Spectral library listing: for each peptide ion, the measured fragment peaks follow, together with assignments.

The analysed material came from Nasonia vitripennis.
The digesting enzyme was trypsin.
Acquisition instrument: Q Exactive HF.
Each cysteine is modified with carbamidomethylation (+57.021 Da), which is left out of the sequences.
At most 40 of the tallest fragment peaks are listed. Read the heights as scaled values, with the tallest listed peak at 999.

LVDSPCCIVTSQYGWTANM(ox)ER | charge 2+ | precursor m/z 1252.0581
175.1183 <117> <y1>
185.1646 <120> <a2>
213.1597 <67> <b2>
258.0897 <161> <int(PC)>
304.1617 <54> <y2>
327.1110 <75>
418.1200 <151> <int(PCC)>
451.1942 <55> <y3>
531.2010 <194> <int(PCCI)>
565.2394 <213> <y4>
618.2378 <70>
630.2660 <211>
636.2766 <222> <y5>
673.3174 <156>
733.2523 <59>
737.3201 <382> <y6>
832.3318 <189> <b7>
916.4136 <148> <y15++>
923.3996 <183> <y7>
945.4094 <233> <b8>
980.4224 <498> <y8>
1044.4830 <161> <b9>
1044.9453 <190> <y17++>
1045.4594 <271>
1079.4867 <191> <y9-CH4SO>
1143.4857 <383> <y9>
1271.5537 <248> <y10>
1294.5697 <175> <y11-CH4SO>
1358.5747 <472> <y11>
1395.6278 <392> <y12-CH4SO>
1442.6116 <63> <y12-NH3>
1459.6206 <999> <y12>
1494.6930 <278> <y13-CH4SO>
1558.6915 <714> <y13>
1671.7717 <162> <y14>
1767.7831 <70>
1831.7902 <124> <y15>
1992.8241 <61>
2025.8284 <58>
2088.8860 <61> <y17>
Reliability: 0.99

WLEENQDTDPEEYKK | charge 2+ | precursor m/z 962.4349
138.0544 <81>
147.1121 <78> <y1>
159.0915 <139> <W immonium>
175.1189 <77>
200.1420 <65>
204.0869 <84>
255.1486 <148>
272.1750 <498> <a2>
275.2065 <105> <y2>
277.1534 <59>
300.1702 <225> <b2>
356.1423 <61> <int(PEE)>
429.2117 <130> <b3>
438.2701 <153> <y3>
519.2034 <54> <int(PEEY)>
567.3145 <76> <y4>
647.3030 <81> <int(PEEYK)>
758.3750 <75>
775.3879 <56> <y6-H2O>
793.4071 <999> <y6>
803.8404 <62> <y13-H2O++>
812.8486 <123> <y13++>
833.3878 <56>
869.3884 <77> <y14++>
908.4251 <94> <y7>
945.4011 <57>
953.4377 <71>
953.9216 <215> <precursor-NH3++>
1009.4806 <188> <y8>
1114.4271 <57> <b9-NH3>
1124.5087 <211> <y9>
1131.4529 <144> <b9>
1132.4712 <67>
1235.5469 <75> <y10-NH3>
1252.5527 <66> <y10>
1366.6063 <233> <y11>
1434.6365 <60>
1495.6549 <144> <y12>
1607.6898 <68>
1624.6987 <212> <y13>
Reliability: 0.99

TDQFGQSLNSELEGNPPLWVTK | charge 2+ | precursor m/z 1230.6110
248.1607 <114> <y2>
276.1665 <34>
308.1967 <33> <int(PPL)>
333.1546 <36> <int(QFG)>
345.1397 <122> <b3>
347.2282 <119> <y3>
492.2081 <65> <b4>
494.2770 <51> <int(PPLW)>
531.2189 <38> <b5-H2O>
533.3083 <175> <y4>
549.2297 <34> <b5>
566.2557 <32>
593.3448 <82> <int(PPLWV)>
659.2755 <45> <b6-H2O>
677.2846 <60> <b6>
694.3929 <33> <int(PPLWVT)>
712.4008 <34>
743.4460 <101> <y6>
746.3068 <32> <b7-H2O>
764.3071 <41>
822.4915 <37> <y7-H2O>
840.4968 <999> <y7>
859.3943 <40> <b8-H2O>
860.3840 <33> <b8-NH3>
877.4012 <37> <b8>
952.4478 <45>
954.5424 <60> <y8>
1011.5625 <206> <y9>
1140.6066 <111> <y10>
1253.6891 <100> <y11>
1382.7288 <56> <y12>
1469.7631 <119> <y13>
1566.7855 <34> <y14-NH3>
1583.8052 <153> <y14>
1603.6985 <33> <b15-NH3>
1696.8904 <61> <y15>
1783.9320 <111> <y16>
1784.9294 <134> <y16 13C>
1903.8939 <35>
1969.0115 <52> <y18>
Reliability: 0.99